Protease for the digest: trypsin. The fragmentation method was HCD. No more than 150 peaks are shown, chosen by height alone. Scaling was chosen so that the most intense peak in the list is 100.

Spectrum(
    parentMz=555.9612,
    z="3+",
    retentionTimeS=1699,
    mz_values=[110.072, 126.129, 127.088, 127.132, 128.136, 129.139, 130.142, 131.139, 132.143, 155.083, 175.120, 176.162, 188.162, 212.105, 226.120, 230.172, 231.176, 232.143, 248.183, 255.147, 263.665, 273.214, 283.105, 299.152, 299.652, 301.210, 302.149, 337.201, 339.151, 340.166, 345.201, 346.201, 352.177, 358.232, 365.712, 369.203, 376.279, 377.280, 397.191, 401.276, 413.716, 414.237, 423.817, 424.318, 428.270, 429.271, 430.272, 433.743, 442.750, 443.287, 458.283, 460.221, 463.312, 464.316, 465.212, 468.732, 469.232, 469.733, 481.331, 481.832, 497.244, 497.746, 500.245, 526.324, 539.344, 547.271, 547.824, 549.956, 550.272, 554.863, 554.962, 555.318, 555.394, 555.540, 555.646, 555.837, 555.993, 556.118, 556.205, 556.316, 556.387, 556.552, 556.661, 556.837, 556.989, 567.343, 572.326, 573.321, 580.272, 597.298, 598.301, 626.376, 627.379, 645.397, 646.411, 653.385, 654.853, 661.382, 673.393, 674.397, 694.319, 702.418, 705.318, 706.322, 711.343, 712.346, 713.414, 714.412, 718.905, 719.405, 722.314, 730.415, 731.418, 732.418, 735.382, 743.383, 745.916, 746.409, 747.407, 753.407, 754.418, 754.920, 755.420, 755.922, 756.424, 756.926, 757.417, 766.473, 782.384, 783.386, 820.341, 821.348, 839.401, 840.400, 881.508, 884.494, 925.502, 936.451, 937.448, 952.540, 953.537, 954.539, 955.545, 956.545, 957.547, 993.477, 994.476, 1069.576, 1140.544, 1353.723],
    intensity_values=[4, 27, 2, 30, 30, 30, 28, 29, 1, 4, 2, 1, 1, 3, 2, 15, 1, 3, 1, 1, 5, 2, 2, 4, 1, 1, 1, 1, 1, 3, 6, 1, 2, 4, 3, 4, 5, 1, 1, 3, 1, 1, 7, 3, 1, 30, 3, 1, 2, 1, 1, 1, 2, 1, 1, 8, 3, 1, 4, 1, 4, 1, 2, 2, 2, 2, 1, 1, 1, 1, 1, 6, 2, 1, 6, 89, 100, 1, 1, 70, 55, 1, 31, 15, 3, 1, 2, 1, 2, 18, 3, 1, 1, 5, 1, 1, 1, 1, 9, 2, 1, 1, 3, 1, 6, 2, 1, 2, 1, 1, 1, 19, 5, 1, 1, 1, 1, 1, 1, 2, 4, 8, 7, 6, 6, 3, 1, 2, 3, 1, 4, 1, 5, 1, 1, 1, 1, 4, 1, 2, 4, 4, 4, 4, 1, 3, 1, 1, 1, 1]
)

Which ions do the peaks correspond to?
{"175.120": "y1+", "232.143": "y2+", "369.203": "y3+", "500.245": "y4+", "597.298": "y5+", "299.152": "y5++", "711.343": "y6+", "782.384": "y7+", "839.401": "y8+", "936.451": "y9+", "468.732": "y9++", "993.477": "y10+", "497.244": "y10++", "1140.544": "y11+", "301.210": "b1+", "358.232": "b2+", "429.271": "b3+", "526.324": "b4+", "673.393": "b5+", "730.415": "b6+", "884.494": "b8+", "1069.576": "b10+", "352.177": "y3-NH3+", "580.272": "y5-NH3+", "694.319": "y6-NH3+", "460.221": "y9-NH3++", "273.214": "a1+", "401.276": "a3+", "645.397": "a5+", "702.418": "a6+", "549.956": "precursor-H2O+++", "127.088": "internal GP-CO", "155.083": "internal GP", "212.105": "internal NP", "226.120": "internal GAP", "340.166": "internal PGAN", "110.072": "immonium H", "230.172": "intact tag", "126.129": "reporter", "127.132": "reporter", "128.136": "reporter", "129.139": "reporter", "130.142": "reporter", "131.139": "reporter", "132.143": "reporter 13C", "231.176": "intact tag 13C", "299.652": "y5++ 13C", "430.272": "b3+ 13C", "469.232": "y9++ 13C", "469.733": "y9++ 13C2", "497.746": "y10++ 13C", "598.301": "y5+ 13C", "674.397": "b5+ 13C", "712.346": "y6+ 13C", "731.418": "b6+ 13C", "732.418": "b6+ 13C2", "783.386": "y7+ 13C", "840.400": "y8+ 13C", "937.448": "y9+ 13C", "994.476": "y10+ 13C"}

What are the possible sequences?
1) (tmt)-AGAPFGPGANPMHGR, probability 99%

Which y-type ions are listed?
y1, y2, y3, y4, y5, y6, y7, y8, y9, y10 and y11.

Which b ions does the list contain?
b1, b2, b3, b4, b5, b6, b8 and b10.